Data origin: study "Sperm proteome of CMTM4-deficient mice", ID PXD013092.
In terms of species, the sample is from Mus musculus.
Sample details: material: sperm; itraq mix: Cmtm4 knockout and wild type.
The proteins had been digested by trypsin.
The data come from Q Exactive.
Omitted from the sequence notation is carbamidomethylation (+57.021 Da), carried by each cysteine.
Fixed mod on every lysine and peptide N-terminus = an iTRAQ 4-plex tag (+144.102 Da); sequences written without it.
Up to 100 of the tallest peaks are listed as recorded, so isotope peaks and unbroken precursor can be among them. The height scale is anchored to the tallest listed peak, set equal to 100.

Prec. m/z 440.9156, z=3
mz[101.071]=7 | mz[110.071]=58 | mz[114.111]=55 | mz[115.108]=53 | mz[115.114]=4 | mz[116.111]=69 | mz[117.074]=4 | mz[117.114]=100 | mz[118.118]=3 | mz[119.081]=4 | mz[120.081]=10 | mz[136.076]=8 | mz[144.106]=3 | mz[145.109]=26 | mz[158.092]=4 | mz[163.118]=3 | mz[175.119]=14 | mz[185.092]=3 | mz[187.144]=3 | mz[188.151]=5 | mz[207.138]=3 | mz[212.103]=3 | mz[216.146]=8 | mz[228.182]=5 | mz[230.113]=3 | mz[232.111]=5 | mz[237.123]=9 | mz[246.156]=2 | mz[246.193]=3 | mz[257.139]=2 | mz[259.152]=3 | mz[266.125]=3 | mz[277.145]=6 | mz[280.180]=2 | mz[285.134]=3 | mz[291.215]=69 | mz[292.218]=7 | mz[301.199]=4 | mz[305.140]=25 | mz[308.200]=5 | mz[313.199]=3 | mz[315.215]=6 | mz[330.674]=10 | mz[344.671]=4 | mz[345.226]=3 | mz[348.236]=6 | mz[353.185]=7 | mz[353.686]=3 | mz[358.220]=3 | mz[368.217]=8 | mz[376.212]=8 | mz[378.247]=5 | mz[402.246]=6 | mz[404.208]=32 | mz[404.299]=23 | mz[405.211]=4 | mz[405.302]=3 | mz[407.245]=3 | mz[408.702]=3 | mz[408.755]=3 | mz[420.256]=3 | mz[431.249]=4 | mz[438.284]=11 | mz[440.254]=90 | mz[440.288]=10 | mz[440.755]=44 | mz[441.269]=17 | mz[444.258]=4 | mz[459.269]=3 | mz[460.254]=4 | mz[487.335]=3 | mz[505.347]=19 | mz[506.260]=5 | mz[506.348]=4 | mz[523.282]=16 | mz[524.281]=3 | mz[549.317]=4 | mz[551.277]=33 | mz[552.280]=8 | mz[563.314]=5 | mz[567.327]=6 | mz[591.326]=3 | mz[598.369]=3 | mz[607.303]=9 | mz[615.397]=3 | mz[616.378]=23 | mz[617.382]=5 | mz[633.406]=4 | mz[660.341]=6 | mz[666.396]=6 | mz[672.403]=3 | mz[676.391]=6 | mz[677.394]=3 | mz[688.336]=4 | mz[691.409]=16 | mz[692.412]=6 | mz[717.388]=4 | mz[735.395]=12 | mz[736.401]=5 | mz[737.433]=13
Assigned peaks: 117.114 is reporter; 291.215 is y1; 116.111 is reporter; 110.071 is Imm-H; 114.111 is reporter; 115.108 is reporter; 551.277 is b3; 404.208 is b2; 145.109 is whole tag; 305.140 is b1; 404.299 is y2; 616.378 is y4-NH3; 505.347 is y3; 523.282 is a3; 120.081 is Imm-F; 552.280 is b3 iso1; 376.212 is a2; 101.071 is Imm-Q; 292.218 is y1 iso1; 277.145 is a1; 660.341 is a4; 308.200 is y4-H2O²⁺; 617.382 is y4-NH3 iso1; 344.671 is b4²⁺; 633.406 is y4; 405.211 is b2 iso1; 506.348 is y3 iso1; 688.336 is b4; 115.114 is reporter; 118.118 is reporter iso1; 615.397 is y4-H2O; 405.302 is y2 iso1; 524.281 is a3 iso1; 459.269 is y6²⁺; 408.702 is b5²⁺; 285.134 is internal-FH; 212.103 is internal-QT-H2O; 230.113 is internal-QT; 487.335 is y3-H2O; 266.125 is internal-HQ; 257.139 is internal-FH-CO
Peptide call: CVFHQTLK (prob. 99%)
Elemental formula: C54[13C]6H97N15[15N]2O14S | Precursor mass error: -1.1 ppm | Bond coverage: 7 of 7 | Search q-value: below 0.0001 | Measured neutral mass: 1319.725 Da | Order taken from the database: none